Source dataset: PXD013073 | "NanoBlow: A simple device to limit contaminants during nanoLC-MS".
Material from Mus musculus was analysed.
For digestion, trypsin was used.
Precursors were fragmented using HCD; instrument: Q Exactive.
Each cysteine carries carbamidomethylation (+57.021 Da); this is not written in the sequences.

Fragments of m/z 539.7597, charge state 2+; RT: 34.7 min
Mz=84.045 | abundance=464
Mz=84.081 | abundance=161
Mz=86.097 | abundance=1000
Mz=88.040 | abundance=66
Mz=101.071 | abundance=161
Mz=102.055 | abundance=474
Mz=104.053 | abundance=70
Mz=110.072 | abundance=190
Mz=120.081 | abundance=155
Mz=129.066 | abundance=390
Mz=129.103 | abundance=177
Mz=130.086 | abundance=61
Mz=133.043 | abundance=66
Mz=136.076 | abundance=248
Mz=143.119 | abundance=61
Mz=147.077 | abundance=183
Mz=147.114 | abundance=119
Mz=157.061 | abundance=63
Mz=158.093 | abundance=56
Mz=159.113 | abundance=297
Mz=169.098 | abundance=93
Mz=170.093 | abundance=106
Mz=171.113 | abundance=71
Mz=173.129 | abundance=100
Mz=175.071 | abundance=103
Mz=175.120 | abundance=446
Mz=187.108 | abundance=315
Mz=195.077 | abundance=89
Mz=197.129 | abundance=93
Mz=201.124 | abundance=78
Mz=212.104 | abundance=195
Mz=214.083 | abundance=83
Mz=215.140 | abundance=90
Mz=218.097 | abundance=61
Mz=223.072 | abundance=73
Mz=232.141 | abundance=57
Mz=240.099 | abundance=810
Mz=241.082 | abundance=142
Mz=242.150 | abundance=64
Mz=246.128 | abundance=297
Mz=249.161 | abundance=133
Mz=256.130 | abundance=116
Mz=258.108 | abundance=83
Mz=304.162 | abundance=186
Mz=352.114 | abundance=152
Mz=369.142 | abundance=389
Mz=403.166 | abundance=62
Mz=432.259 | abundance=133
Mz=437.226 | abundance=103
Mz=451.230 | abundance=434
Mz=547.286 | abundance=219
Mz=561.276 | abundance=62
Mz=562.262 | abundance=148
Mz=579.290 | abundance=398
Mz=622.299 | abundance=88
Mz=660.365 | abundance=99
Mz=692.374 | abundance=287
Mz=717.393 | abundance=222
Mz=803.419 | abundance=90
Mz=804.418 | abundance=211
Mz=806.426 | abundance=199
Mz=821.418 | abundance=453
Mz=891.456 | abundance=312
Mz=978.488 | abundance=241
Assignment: EQELQFER
Match probability: 0.90
Competing matches: none
PTMs: none
Elemental formula: C46H71N13O17
Calculated mass: 1077.5091 Da
Precursor error: -3.9 ppm
Share of listed intensity explained: 49%
Backbone bonds with an ion: 6 of 7
Protein: Catenin delta-2 (Ctnnd2, O35927)
Organism: Mus musculus
Peak identities: 175.120: y1; 304.162: y2; 451.230: y3; 579.290: y4; 692.374: y5; 821.418: y6; 258.108: b2; 158.093: y1-NH3; 561.276: y4-H2O; 562.262: y4-NH3; 240.099: b2-H2O; 241.082: b2-NH3; 369.142: b3-H2O; 102.055: a1; 242.150: internal-LQ; 84.045: immonium E-H2O; 86.097: immonium L/I; 101.071: immonium Q; 120.081: immonium F
Another precursor seems to contribute: VSSSGLDSLGR (2+), giving 187.108: b2; 232.141: y2; 432.259: y4; 547.286: y5; 660.365: y6; 717.393: y7; 804.418: y8; 891.456: y9; 978.488: y10